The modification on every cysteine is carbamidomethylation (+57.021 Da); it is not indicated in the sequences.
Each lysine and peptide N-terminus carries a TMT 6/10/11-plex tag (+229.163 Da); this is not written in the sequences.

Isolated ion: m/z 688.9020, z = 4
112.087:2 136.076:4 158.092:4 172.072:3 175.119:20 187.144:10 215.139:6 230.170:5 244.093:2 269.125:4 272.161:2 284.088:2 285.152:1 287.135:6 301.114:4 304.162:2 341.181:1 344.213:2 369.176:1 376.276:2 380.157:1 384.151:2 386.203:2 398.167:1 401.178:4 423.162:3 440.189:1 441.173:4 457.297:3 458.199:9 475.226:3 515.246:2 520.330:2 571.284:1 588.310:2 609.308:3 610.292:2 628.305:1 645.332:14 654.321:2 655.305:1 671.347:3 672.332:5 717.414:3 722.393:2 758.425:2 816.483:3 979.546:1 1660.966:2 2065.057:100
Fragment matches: 136.076 = immonium Y; 230.170 = tag ion; 344.213 = b1; 376.276 = y1; 457.297 = b2; 520.330 = y3; 717.414 = b4; 816.483 = b5; 979.546 = b6; 1660.966 = y13
Proposed sequence: NLPYVYIPSKTDLGAAAGSK
Confidence: highly likely
Mods: only the fixed ones | Theoretical neutral mass: 2751.5780 Da | Precursor error: +0.3 ppm | Matched intensity: 10% | Protein match: H/ACA ribonucleoprotein complex subunit 2 (NHP2, Q9NX24) | Protein positions: 102-121 | Residues the ladder does not order: P3-Y4, P8-A17, G18-S19

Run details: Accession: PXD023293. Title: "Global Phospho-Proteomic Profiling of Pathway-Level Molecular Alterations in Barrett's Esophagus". The sample was obtained from Homo sapiens. Conditions of this sample: material: esophageal biopsy; multiplexed: Barrett's esophagus, paired adjacent normal and non-Barrett's control biopsies. The sample was digested using trypsin. The spectra were recorded on Q Exactive HF-X. Fragment peaks have been charge-reduced to 1+ wherever their charge could be determined.